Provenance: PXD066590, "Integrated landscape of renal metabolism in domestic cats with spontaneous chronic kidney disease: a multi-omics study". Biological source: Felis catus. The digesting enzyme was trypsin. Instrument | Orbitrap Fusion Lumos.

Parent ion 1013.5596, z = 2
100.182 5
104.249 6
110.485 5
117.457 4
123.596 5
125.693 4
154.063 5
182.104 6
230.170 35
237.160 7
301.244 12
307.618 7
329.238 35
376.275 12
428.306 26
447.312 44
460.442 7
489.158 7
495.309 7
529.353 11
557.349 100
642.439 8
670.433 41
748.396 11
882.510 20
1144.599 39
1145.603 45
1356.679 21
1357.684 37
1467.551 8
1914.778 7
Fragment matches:
| m/z | ion |
|---|---|
| 376.275 | y1 +K[TMT6plex] |
| 447.312 | y2 +A |
| 748.396 | y5 +GED |
| 1144.599 | y9 |
| 1356.679 | y11 +PD |
| 329.238 | b1 +[TMT6plex]-V |
| 428.306 | b2 +V |
| 557.349 | b3 +E |
| 670.433 | b4 +I |
| 882.510 | b6 +PD |
| 301.244 | a1 |
| 529.353 | a3 |
| 642.439 | a4 |
| 230.170 | tag ion |
| 1145.603 | y9 isotope |
Putative peptide: [TMT6plex]-VVEIPDPVEAGEDAK[TMT6plex]
Match probability: 99%
Modifications: a TMT 6/10/11-plex tag on the N-terminus and a TMT 6/10/11-plex tag on K15
Molecular formula: C84[13C]8H150N18[15N]2O30
Bonds covered: 8 of 14
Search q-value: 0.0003
Protein match: Protein-glutamine gamma-glutamyltransferase 2 (TGM2, A0ABI7XYT1)
Order taken from the database: P5-D6, P7-A10, G11-D13